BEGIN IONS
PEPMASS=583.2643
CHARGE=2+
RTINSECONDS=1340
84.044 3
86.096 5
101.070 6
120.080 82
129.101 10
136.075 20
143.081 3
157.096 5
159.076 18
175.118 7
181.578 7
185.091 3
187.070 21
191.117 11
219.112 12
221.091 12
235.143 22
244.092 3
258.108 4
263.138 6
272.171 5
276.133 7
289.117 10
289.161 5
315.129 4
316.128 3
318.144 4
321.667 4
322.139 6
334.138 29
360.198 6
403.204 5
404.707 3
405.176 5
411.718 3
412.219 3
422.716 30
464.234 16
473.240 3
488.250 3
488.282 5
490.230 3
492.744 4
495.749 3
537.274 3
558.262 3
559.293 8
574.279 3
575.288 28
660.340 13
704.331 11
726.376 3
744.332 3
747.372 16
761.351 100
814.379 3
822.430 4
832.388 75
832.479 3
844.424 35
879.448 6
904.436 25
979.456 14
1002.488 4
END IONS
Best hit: DAFAGESQANR
Confidence: 0.99
Modifications: none
Precursor mass error: -1.6 ppm
Matched intensity: 58%
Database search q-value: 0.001
Measured neutral mass: 1164.514 Da
Assigned peaks:
| m/z | ion |
|---|---|
| 761.351 | y7 |
| 120.080 | imm. F |
| 832.388 | y8 |
| 334.138 | b3 |
| 575.288 | y5 |
| 187.070 | b2 |
| 159.076 | a2 |
| 979.456 | y9 |
| 219.112 | int. AF |
| 704.331 | y6 |
| 191.117 | int. AF-CO |
| 175.118 | y1 |
| 276.133 | int. FAG |
| 360.198 | y3 |
| 101.070 | imm. Q |
| 289.161 | y2 |
| 405.176 | b4 |
| 258.108 | int. AGE |
| 84.044 | imm. E-H2O |
| 814.379 | y8-H2O |
| 558.262 | y5-NH3 |
| 744.332 | y7-NH3 |
| 490.230 | y9 2+ |
| 316.128 | b3-H2O |

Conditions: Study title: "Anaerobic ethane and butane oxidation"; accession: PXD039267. The sample: organism: enrichment culture dominated by Candidatus Alkanivorans nitratireducens; material: enrichment culture cells; treatment: ethane and nitrate; time: Phase 1 (nitrate reduction); setting: anaerobic bioreactor. Proteolysis: trypsin. These are HCD spectra acquired on Q Exactive.